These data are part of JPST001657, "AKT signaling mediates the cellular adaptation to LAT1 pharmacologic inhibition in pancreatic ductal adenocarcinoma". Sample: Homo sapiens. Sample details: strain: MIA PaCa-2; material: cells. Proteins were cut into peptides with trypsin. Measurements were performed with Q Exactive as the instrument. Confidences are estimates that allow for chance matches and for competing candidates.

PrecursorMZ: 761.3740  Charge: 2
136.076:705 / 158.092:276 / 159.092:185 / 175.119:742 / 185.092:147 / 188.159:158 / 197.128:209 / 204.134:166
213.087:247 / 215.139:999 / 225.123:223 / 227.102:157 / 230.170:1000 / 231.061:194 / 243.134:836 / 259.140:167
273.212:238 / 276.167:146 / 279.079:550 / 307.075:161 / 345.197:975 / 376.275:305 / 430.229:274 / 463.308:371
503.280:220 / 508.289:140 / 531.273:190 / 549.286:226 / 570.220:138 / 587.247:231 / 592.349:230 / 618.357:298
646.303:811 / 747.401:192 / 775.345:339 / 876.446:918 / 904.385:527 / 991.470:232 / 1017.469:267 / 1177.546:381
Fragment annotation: 158.092: y1-NH3; 159.092: immonium W; 175.119: y1; 215.139: EL-CO internal; 225.123: EL-H2O internal; 230.170: tag ion; 243.134: EL internal; 259.140: y2-NH3; 276.167: y2; 345.197: b1; 503.280: a2; 531.273: b2; 618.357: y5; 646.303: b3; 747.401: y6; 775.345: b4; 876.446: y7; 904.385: b5; 991.470: y8; 1017.469: b6; 1177.546: y9
What it could be:
  [TMT6plex]-DWN[Deamidated]EELQTTR, 99%
Chemical formula: C62[13C]4H101N16[15N]O24
Calculated monoisotopic mass: 1520.7310 Da
Explained intensity: 67%
Backbone bonds with an ion: 8 of 9
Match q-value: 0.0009
Source protein: Clustered mitochondria protein homolog (CLUH, O75153)
Protein positions: 356-365